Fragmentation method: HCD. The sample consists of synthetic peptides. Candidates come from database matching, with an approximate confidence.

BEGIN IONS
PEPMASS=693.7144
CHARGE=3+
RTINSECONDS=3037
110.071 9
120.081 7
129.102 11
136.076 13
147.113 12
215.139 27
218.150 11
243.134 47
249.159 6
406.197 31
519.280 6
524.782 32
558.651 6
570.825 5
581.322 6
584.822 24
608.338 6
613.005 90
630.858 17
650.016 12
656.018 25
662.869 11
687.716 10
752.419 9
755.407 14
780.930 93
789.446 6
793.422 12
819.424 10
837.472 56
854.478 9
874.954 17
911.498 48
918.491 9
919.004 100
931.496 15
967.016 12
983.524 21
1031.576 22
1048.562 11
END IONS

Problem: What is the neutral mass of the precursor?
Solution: Neutral mass: 2078.121 Da; formula: (m/z − 1.00728) × 3.

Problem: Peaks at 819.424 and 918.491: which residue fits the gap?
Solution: Observed difference: 99.067. Matching residue: valine (V). Residue mass: 99.068.

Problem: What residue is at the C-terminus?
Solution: It is lysine (K).

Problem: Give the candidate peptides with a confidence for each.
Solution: LEYLGKDVLHGVFNYLAK (very strong, 99%)

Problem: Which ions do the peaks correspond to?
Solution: {"110.071": "imm(H)", "120.081": "imm(F)", "129.102": "y1-H2O", "136.076": "imm(Y)", "147.113": "y1", "215.139": "a2", "218.150": "y2", "243.134": "b2", "406.197": "b3", "519.280": "b4", "524.782": "y9++", "558.651": "y15+++", "581.322": "y10++", "584.822": "b10++", "608.338": "y5", "613.005": "y16+++", "630.858": "y11++", "656.018": "y17+++", "662.869": "b12++", "687.716": "parent-H2O+++", "752.419": "y13++", "755.407": "y6", "780.930": "y14++", "793.422": "b14++", "819.424": "b7", "837.472": "y15++", "854.478": "y7", "874.954": "b15++", "911.498": "y8", "918.491": "b8", "919.004": "y16++", "931.496": "b16++", "967.016": "b17++", "983.524": "y17++", "1031.576": "b9", "1048.562": "y9"}